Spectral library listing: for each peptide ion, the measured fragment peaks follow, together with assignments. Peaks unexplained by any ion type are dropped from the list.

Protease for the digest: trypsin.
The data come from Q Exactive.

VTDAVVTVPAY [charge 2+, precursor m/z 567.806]
(88.040,10) (immonium D)
(136.076,50) (immonium Y)
(173.129,42) (a2)
(182.081,44) (y1)
(183.113,9) (b2-H2O)
(201.124,27) (b2)
(253.118,25) (y2)
(286.140,14) (internal DAV)
(288.119,13) (internal TDA)
(298.140,8) (b3-H2O)
(316.150,11) (b3)
(350.171,100) (y3)
(359.192,9) (a4)
(369.177,9) (b4-H2O)
(385.208,6) (internal DAVV)
(387.188,41) (b4)
(458.262,8) (a5)
(468.246,17) (b5-H2O)
(486.257,30) (b5)
(585.324,6) (b6)
(668.362,21) (b7-H2O)
(686.372,6) (b7)
Assignment confidence: very strong

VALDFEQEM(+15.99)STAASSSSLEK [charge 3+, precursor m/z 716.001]
(171.113,100) (b2)
(201.123,18) (internal SL)
(229.119,17) (internal LD)
(235.108,17) (internal DF-CO)
(240.098,11) (internal EQ-H2O)
(258.108,14) (internal EQ)
(258.145,24) (y2-H2O)
(259.075,12) (internal EM(+15.99)-H2O)
(263.103,10) (internal DF)
(276.156,22) (y2)
(277.086,12) (internal EM(+15.99))
(277.118,11) (internal FE)
(284.197,11) (b3)
(300.155,15) (internal ALD)
(389.240,15) (y3)
(392.145,9) (internal DFE)
(399.224,20) (b4)
(405.144,22) (internal QEM(+15.99))
(476.272,12) (y4)
(546.292,11) (b5)
(563.304,13) (y5)
(650.337,31) (y6)
(675.337,9) (b6)
(737.369,79) (y7)
(803.394,12) (b7)
(808.405,92) (y8)
(879.443,72) (y9)
(932.436,13) (b8)
(980.491,17) (y10)
(1067.523,24) (y11)
Assignment confidence: very strong

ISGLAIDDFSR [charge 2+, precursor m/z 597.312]
(86.097,100) (immonium L/I)
(88.040,2) (immonium D)
(120.081,28) (immonium F)
(143.118,9) (internal GL-CO)
(157.134,5) (internal LA-CO)
(171.113,5) (internal GL)
(173.129,13) (a2)
(175.119,10) (y1)
(183.113,1) (b2-H2O)
(185.129,5) (internal LA)
(201.124,9) (b2)
(229.119,2) (internal ID)
(240.135,10) (b3-H2O)
(242.150,2) (internal GLA)
(258.145,12) (b3)
(329.183,6) (internal SGLA)
(409.221,8) (y3)
(524.248,5) (y4)
(639.275,9) (y5)
(752.359,9) (y6)
(823.397,16) (y7)
(993.502,11) (y9)
(1080.532,7) (y10)
Assignment confidence: very strong

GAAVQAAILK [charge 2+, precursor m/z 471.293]
(72.082,100) (immonium V)
(84.045,15) (immonium Q-NH3)
(84.082,29) (immonium K-NH3)
(86.097,99) (immonium L/I)
(101.071,60) (a2)
(129.066,58) (b2)
(129.102,39) (y1-H2O)
(130.086,18) (y1-NH3)
(143.118,44) (internal AV-CO)
(147.113,33) (y1)
(171.113,14) (internal AV)
(200.103,71) (b3)
(228.135,10) (internal VQ)
(242.186,5) (y2-H2O)
(256.166,10) (internal AAI)
(260.197,19) (y2)
(271.140,10) (internal QAA)
(271.177,10) (a4)
(299.172,8) (b4)
(370.208,8) (internal AAVQ)
(373.281,7) (y3)
(384.224,11) (internal QAAI)
(444.318,7) (y4)
(515.356,18) (y5)
(626.387,17) (y6-NH3)
(643.414,37) (y6)
(742.483,11) (y7)
(813.521,7) (y8)
Assignment confidence: very strong

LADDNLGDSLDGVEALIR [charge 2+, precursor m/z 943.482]
(157.134,11) (a2)
(175.119,29) (y1)
(185.129,18) (b2)
(230.077,4) (internal DN)
(231.062,3) (internal DD)
(288.203,8) (y2)
(300.156,10) (b3)
(343.162,4) (internal DNL)
(345.104,17) (internal DDN)
(397.173,4) (b4-H2O)
(401.287,11) (y3)
(415.183,4) (b4)
(416.141,3) (internal ADDN)
(458.187,4) (internal DDNL)
(472.325,17) (y4)
(501.232,4) (a5)
(512.199,16) (b5-NH3)
(529.226,14) (b5)
(601.367,18) (y5)
(614.314,4) (y12-NH3++)
(625.283,10) (b6-NH3)
(642.309,12) (b6)
(757.457,47) (y7)
(872.484,34) (y8)
(985.569,17) (y9)
(1072.602,35) (y10)
(1187.632,15) (y11)
(1226.635,4) (y12-H2O)
(1244.649,100) (y12)
(1357.738,20) (y13)
(1471.777,3) (y14)
Assignment confidence: very strong